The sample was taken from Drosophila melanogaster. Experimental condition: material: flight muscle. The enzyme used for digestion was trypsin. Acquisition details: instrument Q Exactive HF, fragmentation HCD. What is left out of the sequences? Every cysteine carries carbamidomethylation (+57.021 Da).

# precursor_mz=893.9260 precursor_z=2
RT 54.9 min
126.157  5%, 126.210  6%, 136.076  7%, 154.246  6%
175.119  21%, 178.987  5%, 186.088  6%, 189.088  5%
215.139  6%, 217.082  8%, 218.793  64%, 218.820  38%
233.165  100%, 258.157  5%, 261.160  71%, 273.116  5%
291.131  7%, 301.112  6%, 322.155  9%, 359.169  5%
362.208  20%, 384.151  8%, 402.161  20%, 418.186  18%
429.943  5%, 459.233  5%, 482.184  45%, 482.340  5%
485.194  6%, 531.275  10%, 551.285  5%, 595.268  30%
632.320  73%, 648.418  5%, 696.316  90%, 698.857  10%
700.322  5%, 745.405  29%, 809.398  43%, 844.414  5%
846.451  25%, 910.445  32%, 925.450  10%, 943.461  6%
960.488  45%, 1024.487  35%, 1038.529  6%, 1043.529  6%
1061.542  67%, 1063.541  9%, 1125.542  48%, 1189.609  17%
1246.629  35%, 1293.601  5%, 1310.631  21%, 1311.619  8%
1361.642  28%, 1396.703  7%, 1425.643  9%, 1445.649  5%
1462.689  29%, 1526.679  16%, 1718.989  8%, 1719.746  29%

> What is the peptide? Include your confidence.
FLTDGQTNTITLCM(+15.99)R
Match confidence: 99%
Other contenders: -

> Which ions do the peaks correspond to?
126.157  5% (n/a), 126.210  6% (n/a), 136.076  7% (n/a), 154.246  6% (n/a)
175.119  21% (y1), 178.987  5% (n/a), 186.088  6% (int GQ), 189.088  5% (int TD-CO)
215.139  6% (int LT), 217.082  8% (int TD), 218.793  64% (n/a), 218.820  38% (n/a)
233.165  100% (a2), 258.157  5% (y2-CH4SO), 261.160  71% (b2), 273.116  5% (n/a)
291.131  7% (n/a), 301.112  6% (int DGQ), 322.155  9% (y2), 359.169  5% (n/a)
362.208  20% (b3), 384.151  8% (n/a), 402.161  20% (int TDGQ), 418.186  18% (y3-CH4SO)
429.943  5% (n/a), 459.233  5% (n/a), 482.184  45% (y3), 482.340  5% (n/a)
485.194  6% (n/a), 531.275  10% (n/a), 551.285  5% (n/a), 595.268  30% (y4)
632.320  73% (y5-CH4SO), 648.418  5% (n/a), 696.316  90% (y5), 698.857  10% (n/a)
700.322  5% (n/a), 745.405  29% (y6-CH4SO), 809.398  43% (y6), 844.414  5% (n/a)
846.451  25% (y7-CH4SO), 910.445  32% (y7), 925.450  10% (n/a), 943.461  6% (n/a)
960.488  45% (y8-CH4SO), 1024.487  35% (y8), 1038.529  6% (n/a), 1043.529  6% (n/a)
1061.542  67% (y9-CH4SO), 1063.541  9% (n/a), 1125.542  48% (y9), 1189.609  17% (n/a)
1246.629  35% (n/a), 1293.601  5% (y11-NH3), 1310.631  21% (y11), 1311.619  8% (n/a)
1361.642  28% (y12-CH4SO), 1396.703  7% (n/a), 1425.643  9% (y12), 1445.649  5% (n/a)
1462.689  29% (y13-CH4SO), 1526.679  16% (y13), 1718.989  8% (n/a), 1719.746  29% (n/a)

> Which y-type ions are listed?
y1, y2, y3, y4, y5, y6, y7, y8, y9, y11, y12 and y13.